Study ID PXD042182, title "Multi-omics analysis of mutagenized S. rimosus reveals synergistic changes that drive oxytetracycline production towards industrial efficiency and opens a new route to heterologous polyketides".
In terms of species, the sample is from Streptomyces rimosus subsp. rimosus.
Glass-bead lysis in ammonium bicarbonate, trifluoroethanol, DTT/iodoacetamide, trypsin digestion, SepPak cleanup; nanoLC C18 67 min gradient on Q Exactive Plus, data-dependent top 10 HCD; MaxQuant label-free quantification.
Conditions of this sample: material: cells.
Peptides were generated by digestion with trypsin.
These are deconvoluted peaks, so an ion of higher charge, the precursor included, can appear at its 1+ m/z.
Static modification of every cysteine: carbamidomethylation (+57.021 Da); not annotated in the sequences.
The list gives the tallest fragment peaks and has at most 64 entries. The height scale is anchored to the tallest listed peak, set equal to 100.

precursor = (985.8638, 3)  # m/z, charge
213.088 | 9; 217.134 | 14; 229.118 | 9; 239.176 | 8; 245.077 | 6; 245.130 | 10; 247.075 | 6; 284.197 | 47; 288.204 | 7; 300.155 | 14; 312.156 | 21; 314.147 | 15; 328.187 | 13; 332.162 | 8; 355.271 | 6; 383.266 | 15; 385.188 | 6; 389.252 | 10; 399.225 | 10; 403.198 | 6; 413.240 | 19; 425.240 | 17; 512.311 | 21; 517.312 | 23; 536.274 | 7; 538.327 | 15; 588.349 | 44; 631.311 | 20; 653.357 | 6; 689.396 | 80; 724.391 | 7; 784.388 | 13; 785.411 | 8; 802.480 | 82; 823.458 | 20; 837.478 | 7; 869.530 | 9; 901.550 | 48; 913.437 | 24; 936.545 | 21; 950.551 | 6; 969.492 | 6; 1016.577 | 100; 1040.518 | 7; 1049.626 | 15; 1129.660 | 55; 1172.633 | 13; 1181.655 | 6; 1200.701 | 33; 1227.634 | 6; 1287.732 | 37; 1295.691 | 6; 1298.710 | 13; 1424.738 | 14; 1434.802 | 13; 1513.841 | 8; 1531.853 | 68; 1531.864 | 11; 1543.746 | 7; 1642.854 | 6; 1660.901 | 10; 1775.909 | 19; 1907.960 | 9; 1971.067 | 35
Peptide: ALVVEPDVLLMDEPFSALDVLTAQTLR
Conf.: 0.99
Molecular formula: C133H219N31O42S
Matched intensity: 80%
Species: Streptomyces rimosus
Residues the ladder does not order: A1-V3, P6-D7, L26-R27
Ion assignments: 288.204: y(2), 389.252: y(3), 517.312: y(4), 588.349: y(5), 689.396: y(6), 802.480: y(7), 901.550: y(8), 1016.577: y(9), 1129.660: y(10), 1200.701: y(11), 1287.732: y(12), 1434.802: y(13), 1531.853: y(14), 1660.901: y(15), 1775.909: y(16), 284.197: b(3), 383.266: b(4), 512.311: b(5), 724.391: b(7), 823.458: b(8), 936.545: b(9), 1049.626: b(10), 1295.691: b(12), 1424.738: b(13), 1513.841: y(14)-H2O, 355.271: a(4), 213.088: int PD, 217.134: int PF-CO, 229.118: int VE, 245.077: int DE, 245.130: int PF, 247.075: int MD, 300.155: int ALD, 312.156: int PDV, 328.187: int VVE, 332.162: int PFS, 399.225: int ALDV, 403.198: int PFSA, 425.240: int VVEP, 538.327: int PDVLL, 631.311: int PFSALD